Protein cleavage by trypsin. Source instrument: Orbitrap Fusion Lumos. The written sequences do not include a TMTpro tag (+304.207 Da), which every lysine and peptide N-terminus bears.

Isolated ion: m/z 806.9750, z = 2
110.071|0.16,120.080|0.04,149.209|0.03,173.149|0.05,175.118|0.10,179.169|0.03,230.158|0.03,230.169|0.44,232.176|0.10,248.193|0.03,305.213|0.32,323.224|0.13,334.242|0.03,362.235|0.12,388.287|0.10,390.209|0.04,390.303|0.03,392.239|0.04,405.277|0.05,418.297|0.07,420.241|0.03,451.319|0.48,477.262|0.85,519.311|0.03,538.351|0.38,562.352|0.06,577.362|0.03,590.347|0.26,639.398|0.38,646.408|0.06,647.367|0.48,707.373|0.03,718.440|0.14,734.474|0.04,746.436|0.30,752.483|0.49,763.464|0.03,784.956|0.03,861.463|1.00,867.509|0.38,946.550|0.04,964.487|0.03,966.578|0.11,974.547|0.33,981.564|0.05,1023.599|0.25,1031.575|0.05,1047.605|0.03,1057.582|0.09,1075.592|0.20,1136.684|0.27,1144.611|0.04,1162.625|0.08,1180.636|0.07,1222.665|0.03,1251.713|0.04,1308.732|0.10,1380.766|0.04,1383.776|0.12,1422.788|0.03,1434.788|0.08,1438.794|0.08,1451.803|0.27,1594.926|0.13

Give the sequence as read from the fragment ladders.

The precursor ion at m/z 806.9750 carries charge 2+, so its neutral mass is 1611.935 Da.

Reading from the C-terminal end, the y series starts at water plus a proton (19.018):
y1 451.319: +432.301 = K(+304.21)
y2 538.351: +87.032 = S
y3 639.398: +101.047 = T
y4 752.483: +113.085 = L/I
y5 867.509: +115.026 = D
y6 966.578: +99.069 = V
y7 1023.599: +57.021 = G
y8 1136.684: +113.085 = L/I
y9 1251.713: +115.029 = D
Beyond the last y ion, up to the whole peptide (MH+): 361.23 = G with the terminal +304.21

b series (read from the N-terminus; start 1.007, a proton):
b1 362.235: +361.228 = G with the terminal +304.21
b2 477.262: +115.027 = D
b3 590.347: +113.085 = L/I
b4 647.367: +57.020 = G
b5 746.436: +99.069 = V
b6 861.463: +115.027 = D
b7 974.547: +113.084 = L/I
b8 1075.592: +101.045 = T
b9 1162.625: +87.033 = S
Remaining mass between the last b ion and MH+ - H2O: 432.31 = K(+304.21)

Match = GDLGVDLTSK, mass (calc.) = 1611.933 Da. The steps do not tell L from I, so the letters chosen there are not shown by the ladders.

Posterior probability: 99%
Fragment ions: cleaved tag 305.213, a1+ 334.242, b1+ 362.235, y1+ 451.319, b2+ 477.262, y2+ 538.351, a3+ 562.352, b3+ 590.347, y3+ 639.398, b4+ 647.367, a5+ 718.440, y4-H2O+ 734.474, b5+ 746.436, y4+ 752.483, b6+ 861.463, y5+ 867.509, a7+ 946.550, y6+ 966.578, b7+ 974.547, y7+ 1023.599, a8+ 1047.605, b8-H2O+ 1057.582, b8+ 1075.592, y8+ 1136.684, b9-H2O+ 1144.611, b9+ 1162.625, y9+ 1251.713